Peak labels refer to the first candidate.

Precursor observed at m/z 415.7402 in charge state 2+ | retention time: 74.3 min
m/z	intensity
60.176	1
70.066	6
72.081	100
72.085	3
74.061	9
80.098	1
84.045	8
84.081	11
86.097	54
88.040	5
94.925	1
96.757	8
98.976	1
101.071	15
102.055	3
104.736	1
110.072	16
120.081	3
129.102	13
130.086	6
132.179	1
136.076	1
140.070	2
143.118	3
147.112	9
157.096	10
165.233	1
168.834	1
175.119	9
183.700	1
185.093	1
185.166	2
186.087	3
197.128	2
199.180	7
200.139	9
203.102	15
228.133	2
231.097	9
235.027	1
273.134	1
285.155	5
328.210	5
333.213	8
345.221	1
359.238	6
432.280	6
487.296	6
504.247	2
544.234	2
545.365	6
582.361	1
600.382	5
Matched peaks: 175.119 = y1 +R | 359.238 = y3 +AL | 487.296 = y4 +Q | 600.382 = y5 +L | 231.097 = b2 +TE | 74.061 = a1 | 203.102 = a2 | 84.045 = immonium E-H2O | 86.097 = immonium L/I | 101.071 = immonium Q | 102.055 = immonium E
Proposed sequence: TELQALR
Probability correct: 0.90
PTMs: none | Molecular formula: C35H63N11O12 | Monoisotopic mass: 829.4658 Da | Backbone bonds with an ion: 4 of 6 | Order not shown by the fragments: T1-E2, A5-L6

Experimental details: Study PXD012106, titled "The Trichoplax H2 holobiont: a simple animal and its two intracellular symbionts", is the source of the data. The sample was obtained from Trichoplax sp. H2. Enzyme: trypsin. Spectra were recorded on Q Exactive using HCD fragmentation.